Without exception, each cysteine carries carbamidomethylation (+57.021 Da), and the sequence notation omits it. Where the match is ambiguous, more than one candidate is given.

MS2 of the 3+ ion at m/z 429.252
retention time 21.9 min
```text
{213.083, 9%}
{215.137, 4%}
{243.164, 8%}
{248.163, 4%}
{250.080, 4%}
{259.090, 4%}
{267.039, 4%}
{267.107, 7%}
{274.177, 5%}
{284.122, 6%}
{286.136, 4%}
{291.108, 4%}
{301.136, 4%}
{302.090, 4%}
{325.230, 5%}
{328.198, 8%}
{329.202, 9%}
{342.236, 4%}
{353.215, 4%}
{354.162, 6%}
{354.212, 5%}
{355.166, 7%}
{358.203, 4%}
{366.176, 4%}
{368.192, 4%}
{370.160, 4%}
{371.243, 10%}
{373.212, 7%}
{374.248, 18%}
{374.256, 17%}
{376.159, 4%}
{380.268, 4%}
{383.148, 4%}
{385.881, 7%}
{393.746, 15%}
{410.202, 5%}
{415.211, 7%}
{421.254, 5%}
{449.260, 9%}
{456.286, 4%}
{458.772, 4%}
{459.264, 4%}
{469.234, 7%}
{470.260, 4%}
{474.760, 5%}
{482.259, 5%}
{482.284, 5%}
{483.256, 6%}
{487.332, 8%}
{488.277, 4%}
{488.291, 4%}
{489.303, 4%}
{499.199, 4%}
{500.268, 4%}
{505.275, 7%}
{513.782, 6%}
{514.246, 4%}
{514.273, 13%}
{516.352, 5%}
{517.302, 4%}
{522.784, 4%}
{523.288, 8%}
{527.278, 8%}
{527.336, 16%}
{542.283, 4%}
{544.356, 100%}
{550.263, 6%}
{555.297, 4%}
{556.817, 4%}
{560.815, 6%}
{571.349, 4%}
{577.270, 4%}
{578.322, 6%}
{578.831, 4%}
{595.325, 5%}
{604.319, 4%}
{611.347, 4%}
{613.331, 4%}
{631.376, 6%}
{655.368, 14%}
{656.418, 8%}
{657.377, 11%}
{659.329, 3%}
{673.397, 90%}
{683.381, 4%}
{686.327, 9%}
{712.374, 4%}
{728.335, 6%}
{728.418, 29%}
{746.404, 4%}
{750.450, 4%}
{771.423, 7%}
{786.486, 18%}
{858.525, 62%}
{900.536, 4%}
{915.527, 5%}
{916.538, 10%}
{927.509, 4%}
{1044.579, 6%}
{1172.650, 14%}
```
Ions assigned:
ion	m/z
y3+	374.248
y4+	487.332
y5+	544.356
y6+	673.397
y7+	786.486
y7++	393.746
y8+	915.527
y9+	1044.579
y9++	522.784
y10+	1172.650
b4+	500.268
y5-NH3+	527.336
y6-H2O++	328.198
y8-H2O++	449.260
y9-H2O++	513.782
y9-NH3++	514.273
y10-NH3++	578.322
b3-H2O+	353.215
b4-H2O+	482.259
internal-EE	259.090
Candidate peptides:
- LKEEIEGLKAR	very high
Modifications: none
Calculated monoisotopic mass: 1284.7402 Da
Intensity explained: 41%
Cleavages seen: 8 of 10
Measured neutral mass: 1284.734 Da
Residues the ladder does not order: K9-R11

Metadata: Biological source: Caulobacter vibrioides NA1000. Sample conditions: strain: NA1000; material: whole cells. The sample was digested using trypsin. Instrument | timsTOF Pro.